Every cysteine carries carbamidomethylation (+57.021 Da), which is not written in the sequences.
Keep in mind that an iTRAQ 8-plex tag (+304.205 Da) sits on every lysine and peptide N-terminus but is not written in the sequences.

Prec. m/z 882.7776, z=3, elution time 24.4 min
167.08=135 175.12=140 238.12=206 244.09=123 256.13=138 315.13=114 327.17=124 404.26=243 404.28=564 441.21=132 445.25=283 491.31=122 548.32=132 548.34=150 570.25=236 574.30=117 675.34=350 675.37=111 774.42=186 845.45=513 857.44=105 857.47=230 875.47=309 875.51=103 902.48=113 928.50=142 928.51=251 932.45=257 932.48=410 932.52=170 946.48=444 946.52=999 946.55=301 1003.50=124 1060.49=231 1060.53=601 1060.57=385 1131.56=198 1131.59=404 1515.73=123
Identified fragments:
| m/z | ion |
|---|---|
| 175.12 | y1 +R |
| 445.25 | y4 +AQA |
| 574.30 | y5 +E |
| 675.34 | y6 +T |
| 845.45 | y8 +GI |
| 932.48 | y9 +S |
| 1003.50 | y10 +A |
| 1060.53 | y11 +G |
| 1131.59 | y12 +A |
| 404.28 | b1 +V |
| 491.31 | b2 +S |
| 548.34 | b3 +G |
| 774.42 | b5 +PE |
| 875.47 | b6 +T |
| 946.52 | b7 +A |
| 1515.73 | b13 |
| 857.47 | b6-H2O |
| 928.50 | b7-H2O |
| 238.12 | internal APS-H2O |
| 244.09 | internal NE |
| 256.13 | internal APS |
| 327.17 | internal APSA |
| 441.21 | internal PSAAN |
Possible sequences:
1. VSGPETAPSAANEAGASGITEAQAR: 99%
Mods: only the fixed ones | Matched intensity: 65% | Cleavages seen: 15 of 24 | Taxon: Felis catus | Measured neutral mass: 2645.311 Da | Residues whose order the peaks leave open: P4-E5, P8-E13, G18-I19, A22-A24

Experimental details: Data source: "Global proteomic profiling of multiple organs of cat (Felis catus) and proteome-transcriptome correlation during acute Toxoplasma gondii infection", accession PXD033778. Taxon: Felis catus. Sample conditions: time: 7 days post-infection. Enzymatic digestion was performed using trypsin. Acquisition instrument: TripleTOF 5600.